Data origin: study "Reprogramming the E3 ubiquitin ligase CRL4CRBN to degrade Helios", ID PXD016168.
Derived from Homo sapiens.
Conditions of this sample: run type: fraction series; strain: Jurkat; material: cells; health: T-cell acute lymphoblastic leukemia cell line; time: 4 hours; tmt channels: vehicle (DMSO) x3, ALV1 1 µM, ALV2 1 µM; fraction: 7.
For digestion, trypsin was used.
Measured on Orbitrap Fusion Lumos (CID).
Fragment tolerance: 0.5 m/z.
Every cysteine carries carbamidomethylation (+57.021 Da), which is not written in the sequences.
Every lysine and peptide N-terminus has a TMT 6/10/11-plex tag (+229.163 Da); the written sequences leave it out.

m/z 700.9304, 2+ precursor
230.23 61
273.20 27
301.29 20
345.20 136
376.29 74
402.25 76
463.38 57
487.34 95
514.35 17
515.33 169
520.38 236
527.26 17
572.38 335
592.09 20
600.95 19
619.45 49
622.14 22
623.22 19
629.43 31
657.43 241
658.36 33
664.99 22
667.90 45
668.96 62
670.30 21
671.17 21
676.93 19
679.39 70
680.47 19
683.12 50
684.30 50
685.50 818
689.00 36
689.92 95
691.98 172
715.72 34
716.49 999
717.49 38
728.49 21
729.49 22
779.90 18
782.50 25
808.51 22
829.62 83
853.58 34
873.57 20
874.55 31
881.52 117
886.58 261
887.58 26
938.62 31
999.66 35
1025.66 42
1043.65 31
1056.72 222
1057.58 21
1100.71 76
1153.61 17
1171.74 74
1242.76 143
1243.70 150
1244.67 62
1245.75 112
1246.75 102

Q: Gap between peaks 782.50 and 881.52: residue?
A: The gap is 99.02, which matches valine (V), residue mass 99.07.

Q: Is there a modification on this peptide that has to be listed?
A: No, nothing to report.

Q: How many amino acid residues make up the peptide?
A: It has 10 residues.

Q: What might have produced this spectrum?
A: DGLGLPVGSK [confident, 99%]

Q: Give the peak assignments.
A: y1 376.29, y2 463.38, y3 520.38, y4 619.45, y5 716.49, y6 829.62, y7 886.58, y8 999.66, y9 1056.72, b1 345.20, b2 402.25, b3 515.33, b4 572.38, b5 685.50, b6 782.50, b7 881.52, b8 938.62, b9 1025.66, a3 487.34, a5 657.43, a7 853.58, prec-H2O(2+) 691.98, y5 iso1 717.49, y7 iso1 887.58, y9 iso1 1057.58

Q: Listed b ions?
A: b1, b2, b3, b4, b5, b6, b7, b8 and b9.

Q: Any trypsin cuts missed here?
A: None.

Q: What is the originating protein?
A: Transcriptional-regulating factor 1 (TRERF1, Q96PN7), residues 63 to 72.